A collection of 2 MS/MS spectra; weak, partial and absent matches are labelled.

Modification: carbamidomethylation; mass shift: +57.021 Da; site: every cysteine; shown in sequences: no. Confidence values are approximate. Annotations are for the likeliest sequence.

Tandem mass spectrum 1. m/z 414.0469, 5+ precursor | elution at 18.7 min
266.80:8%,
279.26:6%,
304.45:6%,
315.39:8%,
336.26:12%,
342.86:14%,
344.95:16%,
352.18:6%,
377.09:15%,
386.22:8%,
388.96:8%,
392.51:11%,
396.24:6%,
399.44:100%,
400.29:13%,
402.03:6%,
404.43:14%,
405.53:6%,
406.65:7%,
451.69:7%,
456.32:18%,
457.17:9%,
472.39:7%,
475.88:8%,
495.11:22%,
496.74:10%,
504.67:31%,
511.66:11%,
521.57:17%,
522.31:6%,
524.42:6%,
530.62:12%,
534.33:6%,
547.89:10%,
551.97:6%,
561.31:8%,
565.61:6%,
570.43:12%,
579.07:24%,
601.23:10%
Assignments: 342.86 = y6++; 399.44 = y7++; 504.67 = y9++; 547.89 = y10++; 530.62 = b9++; 579.07 = b10++
Candidates, best first:
  IKELTNICSPIISKPKPK: very likely
Modifications: only the fixed ones | Calculated monoisotopic mass: 2065.1969 Da | Cleavages seen: 5 of 17 | From protein: Heat shock 70 kDa protein 4 (Hspa4, O88600) | Observed mass: 2065.198 Da

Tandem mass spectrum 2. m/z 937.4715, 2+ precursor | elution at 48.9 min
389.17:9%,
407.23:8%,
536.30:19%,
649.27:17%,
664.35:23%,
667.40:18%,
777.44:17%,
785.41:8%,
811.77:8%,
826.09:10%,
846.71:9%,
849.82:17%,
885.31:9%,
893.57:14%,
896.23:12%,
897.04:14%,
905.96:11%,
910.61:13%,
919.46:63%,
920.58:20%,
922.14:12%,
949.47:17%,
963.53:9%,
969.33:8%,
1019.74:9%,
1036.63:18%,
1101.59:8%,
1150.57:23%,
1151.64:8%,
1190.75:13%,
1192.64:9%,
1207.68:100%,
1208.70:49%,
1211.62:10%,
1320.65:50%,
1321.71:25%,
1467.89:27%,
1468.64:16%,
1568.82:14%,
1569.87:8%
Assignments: 664.35 = y5; 777.44 = y6; 949.47 = y8; 1036.63 = y9; 1150.57 = y10; 1207.68 = y11; 1320.65 = y12; 1467.89 = y13; 1568.82 = y14; 785.41 = y14++; 667.40 = b6; 649.27 = b6-H2O; 1192.64 = b12-H2O; 389.17 = b4-H2O or y3-H2O; 407.23 = y3 or b4; 536.30 = y4 or b5-H2O; 1151.64 = y10 13C; 1208.70 = y11 13C; 1321.71 = y12 13C; 1569.87 = y14 13C
Candidates, best first:
  M(+15.99)SATFIGNSTAIQELFK: toss-up
  MSSTFIGNSTAIQELFK: long shot
  M(+15.99)ASTFIGNSTAIQELFK: long shot
The evidence is split between these peptides.
Observed mass: 1872.928 Da

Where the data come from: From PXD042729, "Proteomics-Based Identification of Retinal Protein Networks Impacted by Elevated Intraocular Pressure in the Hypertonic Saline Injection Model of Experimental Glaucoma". Species sampled: Rattus norvegicus. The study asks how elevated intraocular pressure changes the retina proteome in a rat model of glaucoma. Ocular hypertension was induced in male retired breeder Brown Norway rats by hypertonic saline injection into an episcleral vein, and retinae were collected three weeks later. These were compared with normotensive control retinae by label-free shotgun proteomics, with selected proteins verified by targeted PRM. Sample conditions: strain: Brown Norway; material: retina; health: ocular hypertension; treatment: hypertonic saline episcleral vein injection; time: 3 weeks after ocular hypertension. The proteins were cleaved with trypsin. Spectra were acquired on LTQ Orbitrap Velos. Fragment masses are of low resolution, good to about 0.5 m/z.